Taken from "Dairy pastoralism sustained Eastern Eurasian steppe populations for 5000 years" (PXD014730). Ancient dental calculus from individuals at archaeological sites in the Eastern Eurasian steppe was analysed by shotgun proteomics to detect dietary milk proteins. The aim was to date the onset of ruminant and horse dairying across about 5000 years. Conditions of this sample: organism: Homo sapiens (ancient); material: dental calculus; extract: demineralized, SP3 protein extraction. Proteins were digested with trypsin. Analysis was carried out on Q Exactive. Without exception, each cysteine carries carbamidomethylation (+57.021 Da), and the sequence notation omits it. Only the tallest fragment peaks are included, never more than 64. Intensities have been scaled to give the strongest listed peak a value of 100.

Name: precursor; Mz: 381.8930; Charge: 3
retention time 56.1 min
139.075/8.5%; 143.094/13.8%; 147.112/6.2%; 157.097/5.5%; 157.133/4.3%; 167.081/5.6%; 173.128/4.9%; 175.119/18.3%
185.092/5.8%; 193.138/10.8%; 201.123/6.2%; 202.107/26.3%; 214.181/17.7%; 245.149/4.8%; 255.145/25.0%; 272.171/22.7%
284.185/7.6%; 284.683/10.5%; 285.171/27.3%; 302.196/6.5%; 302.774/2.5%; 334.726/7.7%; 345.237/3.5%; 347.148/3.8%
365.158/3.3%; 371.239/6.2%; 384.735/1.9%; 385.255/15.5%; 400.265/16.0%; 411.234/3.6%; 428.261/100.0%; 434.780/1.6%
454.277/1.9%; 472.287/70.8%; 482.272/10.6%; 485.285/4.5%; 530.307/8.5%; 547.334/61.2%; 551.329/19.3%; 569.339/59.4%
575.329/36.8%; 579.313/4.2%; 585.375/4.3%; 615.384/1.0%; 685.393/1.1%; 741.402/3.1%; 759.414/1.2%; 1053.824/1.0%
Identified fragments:
internal PS-CO	157.097
internal PS-H2O	167.081
internal SL-CO	173.128
y1	175.119
internal PS	185.092
internal SL	201.123
y2-NH3	255.145
y2	272.171
y5++	285.171
b3	371.239
y3	385.255
a4	400.265
b4-NH3	411.234
b4	428.261
y4-H2O	454.277
y4	472.287
a5	547.334
y5-H2O	551.329
y5	569.339
b5	575.329
b7-H2O	741.402
b7	759.414
Proposed peptides: {"RTLGFPSLPR": "near certain, 99%"}
Modified residues: none
Calculated monoisotopic mass: 1142.6560 Da
Mass error: +1.0 ppm
Share of listed intensity explained: 75%
Bond coverage: 7 of 9
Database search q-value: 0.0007
Precursor neutral mass: 1142.657 Da
Order not fixed by the main ion series: R1-L3